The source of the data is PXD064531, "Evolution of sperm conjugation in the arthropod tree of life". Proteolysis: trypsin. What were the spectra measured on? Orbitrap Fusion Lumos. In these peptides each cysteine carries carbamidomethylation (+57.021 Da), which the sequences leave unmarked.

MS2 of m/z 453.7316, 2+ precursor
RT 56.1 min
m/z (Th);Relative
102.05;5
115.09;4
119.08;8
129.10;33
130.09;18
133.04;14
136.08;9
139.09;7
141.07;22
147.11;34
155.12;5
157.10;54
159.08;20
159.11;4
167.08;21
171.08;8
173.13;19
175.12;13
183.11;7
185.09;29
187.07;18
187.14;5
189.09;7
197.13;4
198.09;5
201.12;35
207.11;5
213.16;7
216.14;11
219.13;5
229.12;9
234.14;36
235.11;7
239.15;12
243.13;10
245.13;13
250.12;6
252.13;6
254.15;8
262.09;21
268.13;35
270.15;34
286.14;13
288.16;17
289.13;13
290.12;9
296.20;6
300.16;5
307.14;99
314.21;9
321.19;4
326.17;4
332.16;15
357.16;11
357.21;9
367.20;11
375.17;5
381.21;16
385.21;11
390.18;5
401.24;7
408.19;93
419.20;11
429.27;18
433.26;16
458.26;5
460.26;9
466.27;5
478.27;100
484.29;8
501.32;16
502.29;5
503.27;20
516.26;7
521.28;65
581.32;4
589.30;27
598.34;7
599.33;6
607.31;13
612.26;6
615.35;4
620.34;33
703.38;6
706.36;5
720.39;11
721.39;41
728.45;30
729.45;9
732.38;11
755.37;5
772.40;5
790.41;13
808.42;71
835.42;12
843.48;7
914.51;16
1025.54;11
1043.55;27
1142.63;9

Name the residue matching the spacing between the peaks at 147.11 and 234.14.
The gap comes to 87.03. The residue that fits is serine (S), residue mass 87.03.

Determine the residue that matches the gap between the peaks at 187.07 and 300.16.
The gap amounts to 113.09; the matching residue is leucine or isoleucine (L/I) at residue mass 113.08.

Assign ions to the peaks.
478.27 → y4
234.14 → y2
147.11 → y1
129.10 → y1-18
589.30 → y5-18
159.08 → a2
130.09 → y1-17
187.07 → b2
381.21 → y3
607.31 → y5
835.42 → y7
720.39 → y6
216.14 → y2-18
460.26 → y4-18
300.16 → b3
102.05 → Imm-E

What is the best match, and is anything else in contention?
ADLEPFSK (99%)